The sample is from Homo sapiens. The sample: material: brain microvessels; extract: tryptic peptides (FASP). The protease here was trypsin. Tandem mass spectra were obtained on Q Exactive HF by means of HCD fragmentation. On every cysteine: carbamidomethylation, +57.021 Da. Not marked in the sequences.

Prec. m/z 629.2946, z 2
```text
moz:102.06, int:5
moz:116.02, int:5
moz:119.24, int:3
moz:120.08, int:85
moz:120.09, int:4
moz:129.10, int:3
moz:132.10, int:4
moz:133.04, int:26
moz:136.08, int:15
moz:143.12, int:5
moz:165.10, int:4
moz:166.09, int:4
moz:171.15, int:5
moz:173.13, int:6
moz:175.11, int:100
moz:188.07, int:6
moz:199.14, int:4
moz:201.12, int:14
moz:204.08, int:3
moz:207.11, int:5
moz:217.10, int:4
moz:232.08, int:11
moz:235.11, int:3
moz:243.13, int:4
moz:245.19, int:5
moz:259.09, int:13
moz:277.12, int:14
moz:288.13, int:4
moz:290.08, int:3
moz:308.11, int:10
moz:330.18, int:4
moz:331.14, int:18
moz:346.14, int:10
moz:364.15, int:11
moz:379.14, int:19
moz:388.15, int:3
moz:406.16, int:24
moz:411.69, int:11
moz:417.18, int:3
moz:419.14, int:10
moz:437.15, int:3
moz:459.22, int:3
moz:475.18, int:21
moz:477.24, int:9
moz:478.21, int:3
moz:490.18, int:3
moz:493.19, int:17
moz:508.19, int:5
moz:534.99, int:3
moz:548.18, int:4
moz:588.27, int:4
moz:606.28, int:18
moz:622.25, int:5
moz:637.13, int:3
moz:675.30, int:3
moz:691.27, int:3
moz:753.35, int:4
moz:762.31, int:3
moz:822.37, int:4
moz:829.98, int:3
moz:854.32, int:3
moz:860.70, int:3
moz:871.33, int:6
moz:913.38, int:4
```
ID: ISFEEFCAVVG (0.99)
Mods: only the fixed ones | Chemical formula: C57H84N12O18S | Calculated mass: 1256.5747 Da | Mass error: -0.1 ppm | Matched intensity: 76% | Protein match: Calcineurin subunit B type 1 (PPP3R1, P63098) | Residues: 148-158 | Taxon: Homo sapiens | Precursor neutral mass: 1256.575 Da | Stretches of unproven order: I1-S2, F3-E4, A8-V9, V10-G11
Marked peaks:
```text
moz:102.06, int:5, annotation:immonium E
moz:116.02, int:5, annotation:?
moz:119.24, int:3, annotation:?
moz:120.08, int:85, annotation:immonium F
moz:120.09, int:4, annotation:?
moz:129.10, int:3, annotation:?
moz:132.10, int:4, annotation:?
moz:133.04, int:26, annotation:immonium C(cam)
moz:136.08, int:15, annotation:?
moz:143.12, int:5, annotation:?
moz:165.10, int:4, annotation:?
moz:166.09, int:4, annotation:?
moz:171.15, int:5, annotation:VV-CO internal
moz:173.13, int:6, annotation:a(2)+
moz:175.11, int:100, annotation:y(2)+
moz:188.07, int:6, annotation:?
moz:199.14, int:4, annotation:VV internal
moz:201.12, int:14, annotation:b(2)+
moz:204.08, int:3, annotation:CA-CO internal
moz:207.11, int:5, annotation:SF-CO internal
moz:217.10, int:4, annotation:SF-H2O internal
moz:232.08, int:11, annotation:CA internal
moz:235.11, int:3, annotation:SF internal
moz:243.13, int:4, annotation:?
moz:245.19, int:5, annotation:?
moz:259.09, int:13, annotation:EE internal
moz:277.12, int:14, annotation:FE internal
moz:288.13, int:4, annotation:?
moz:290.08, int:3, annotation:?
moz:308.11, int:10, annotation:FC internal
moz:330.18, int:4, annotation:b(3)-H2O+
moz:331.14, int:18, annotation:CAV internal
moz:346.14, int:10, annotation:SFE-H2O internal
moz:364.15, int:11, annotation:SFE internal
moz:379.14, int:19, annotation:FCA internal
moz:388.15, int:3, annotation:FEE-H2O internal
moz:406.16, int:24, annotation:FEE internal
moz:411.69, int:11, annotation:?
moz:417.18, int:3, annotation:?
moz:419.14, int:10, annotation:EFC-H2O internal
moz:437.15, int:3, annotation:EFC internal
moz:459.22, int:3, annotation:b(4)-H2O+
moz:475.18, int:21, annotation:?
moz:477.24, int:9, annotation:b(4)+
moz:478.21, int:3, annotation:FCAV internal
moz:490.18, int:3, annotation:?
moz:493.19, int:17, annotation:SFEE internal
moz:508.19, int:5, annotation:EFCA internal
moz:534.99, int:3, annotation:?
moz:548.18, int:4, annotation:?
moz:588.27, int:4, annotation:b(5)-H2O+
moz:606.28, int:18, annotation:b(5)+
moz:622.25, int:5, annotation:?
moz:637.13, int:3, annotation:?
moz:675.30, int:3, annotation:?
moz:691.27, int:3, annotation:?
moz:753.35, int:4, annotation:b(6)+
moz:762.31, int:3, annotation:?
moz:822.37, int:4, annotation:?
moz:829.98, int:3, annotation:?
moz:854.32, int:3, annotation:?
moz:860.70, int:3, annotation:?
moz:871.33, int:6, annotation:?
moz:913.38, int:4, annotation:b(7)+
```